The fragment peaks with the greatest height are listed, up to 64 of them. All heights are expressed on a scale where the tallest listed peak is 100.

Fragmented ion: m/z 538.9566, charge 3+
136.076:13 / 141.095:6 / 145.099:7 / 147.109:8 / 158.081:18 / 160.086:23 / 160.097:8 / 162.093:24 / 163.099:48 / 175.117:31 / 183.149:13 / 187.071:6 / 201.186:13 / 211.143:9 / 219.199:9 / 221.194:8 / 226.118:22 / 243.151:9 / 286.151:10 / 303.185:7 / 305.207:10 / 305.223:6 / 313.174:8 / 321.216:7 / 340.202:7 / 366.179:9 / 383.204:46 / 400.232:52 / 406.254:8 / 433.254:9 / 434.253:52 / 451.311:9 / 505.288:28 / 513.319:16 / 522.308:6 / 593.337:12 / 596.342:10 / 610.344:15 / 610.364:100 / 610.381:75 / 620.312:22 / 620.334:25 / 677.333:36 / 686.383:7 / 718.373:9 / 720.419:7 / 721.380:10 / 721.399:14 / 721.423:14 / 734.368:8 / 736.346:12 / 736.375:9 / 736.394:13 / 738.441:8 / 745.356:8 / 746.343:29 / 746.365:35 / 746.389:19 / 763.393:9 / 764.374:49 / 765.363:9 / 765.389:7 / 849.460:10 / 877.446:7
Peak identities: 175.117 is y1+; 400.232 is y3+; 513.319 is y4+; 610.364 is y5+; 434.253 is b1+; 505.288 is b2+; 620.312 is b3+; 677.333 is b4+; 764.374 is b5+; 877.446 is b6+; 286.151 is y2-NH3+; 383.204 is y3-NH3+; 593.337 is y5-NH3+; 721.399 is y6-NH3+; 746.365 is b5-H2O+; 406.254 is a1+; 736.375 is a5+; 849.460 is a6+; 183.149 is PL-CO internal; 187.071 is AD internal; 211.143 is PL internal; 226.118 is QP internal
Rank 1: [iTRAQ8plex]-EADGSLQPLPQR (90%)
Modifications: an iTRAQ 8-plex tag on the N-terminus
Molecular formula: C62[13C]7H115N20[15N]O23
Intensity explained: 51%
Bonds covered: 10 of 11
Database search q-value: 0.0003
From protein: Alanine--tRNA ligase (AARS2, A0ABI7YUM6)
Position in protein: 251-262
Protein's organism: Felis catus
Observed mass: 1613.848 Da
Residues whose order the peaks leave open: P10-Q11

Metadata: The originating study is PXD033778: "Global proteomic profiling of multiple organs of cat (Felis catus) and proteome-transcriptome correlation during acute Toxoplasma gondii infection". The sample material stems from Felis catus. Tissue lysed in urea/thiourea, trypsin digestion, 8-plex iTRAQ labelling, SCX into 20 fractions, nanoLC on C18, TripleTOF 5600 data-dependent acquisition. Sample details: time: 7 days post-infection. Cleavage enzyme: trypsin. Measurements were performed with TripleTOF 5600 as the instrument.